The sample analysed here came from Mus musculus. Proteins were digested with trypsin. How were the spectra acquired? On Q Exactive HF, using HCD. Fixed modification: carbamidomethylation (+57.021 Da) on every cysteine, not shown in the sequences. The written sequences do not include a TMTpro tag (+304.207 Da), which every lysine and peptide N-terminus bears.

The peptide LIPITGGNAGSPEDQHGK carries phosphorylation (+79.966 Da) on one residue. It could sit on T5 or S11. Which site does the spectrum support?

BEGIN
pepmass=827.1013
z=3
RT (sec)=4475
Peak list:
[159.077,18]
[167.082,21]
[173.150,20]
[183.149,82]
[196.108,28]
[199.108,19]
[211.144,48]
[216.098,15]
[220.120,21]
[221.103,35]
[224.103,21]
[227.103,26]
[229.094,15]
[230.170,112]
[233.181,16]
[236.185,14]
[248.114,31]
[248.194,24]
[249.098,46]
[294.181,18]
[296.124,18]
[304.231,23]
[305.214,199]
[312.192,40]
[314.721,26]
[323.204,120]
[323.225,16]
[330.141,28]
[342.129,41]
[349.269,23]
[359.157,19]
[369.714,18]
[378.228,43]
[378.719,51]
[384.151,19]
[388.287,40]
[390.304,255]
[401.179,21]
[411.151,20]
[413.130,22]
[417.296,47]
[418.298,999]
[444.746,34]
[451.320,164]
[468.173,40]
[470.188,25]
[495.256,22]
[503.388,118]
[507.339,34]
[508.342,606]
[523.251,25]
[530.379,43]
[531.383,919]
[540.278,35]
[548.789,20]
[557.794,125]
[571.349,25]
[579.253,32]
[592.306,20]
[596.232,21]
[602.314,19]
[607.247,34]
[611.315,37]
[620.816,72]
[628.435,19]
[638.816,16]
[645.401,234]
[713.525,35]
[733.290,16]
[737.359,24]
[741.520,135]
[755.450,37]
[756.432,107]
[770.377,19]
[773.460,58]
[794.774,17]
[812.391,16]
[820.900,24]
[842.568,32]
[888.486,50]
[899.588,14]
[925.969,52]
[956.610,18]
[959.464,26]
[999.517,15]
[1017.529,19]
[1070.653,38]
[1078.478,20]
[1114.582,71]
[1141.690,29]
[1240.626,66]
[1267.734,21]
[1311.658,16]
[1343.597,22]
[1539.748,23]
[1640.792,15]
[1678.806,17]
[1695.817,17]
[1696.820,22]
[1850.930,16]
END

Compatible with b5 at 842.568, b8 at 1070.653 and b9 at 1141.690: S11. Not compatible: T5. LIPITGGNAGS[Phospho]PEDQHGK, modified at S11.

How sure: near certain
Peak labels: int. TG 159.077, int. IP-CO 183.149, int. PE-CO 199.108, int. IP 211.144, int. TGG 216.098, int. PE 227.103, int. GGN 229.094, int. PIT-H2O 294.181, whole tag 305.214, int. PIT 312.192, y3^2 323.204, int. TGGN 330.141, int. PED 342.129, y4-NH3^2 378.719, a1 390.304, b1 418.298, y5^2 444.746, y1 451.320, int. PEDQ 470.188, a2 503.388, y2 508.342, b2 531.383, int. PITGGN 540.278, y7-H2O^2 548.789, y7^2 557.794, y8-H3PO4^2 592.306, int. PEDQH 607.247, y9-H3PO4^2 620.816, b3 628.435, y3 645.401, a4 713.525, b4 741.520, y4-H2O 755.450, y4-NH3 756.432, y13-H3PO4^2 770.377, y4 773.460, y14-H3PO4^2 820.900, b5 842.568, y5 888.486, b6 899.588, y16-H3PO4^2 925.969, b7 956.610, y6-H2O 999.517, y6 1017.529, b8 1070.653, y7 1114.582, b9 1141.690, y9-H3PO4 1240.626, b11-H3PO4 1267.734, y10-H3PO4 1311.658, y13-H3PO4 1539.748, y14-H3PO4 1640.792, y16-H3PO4 1850.930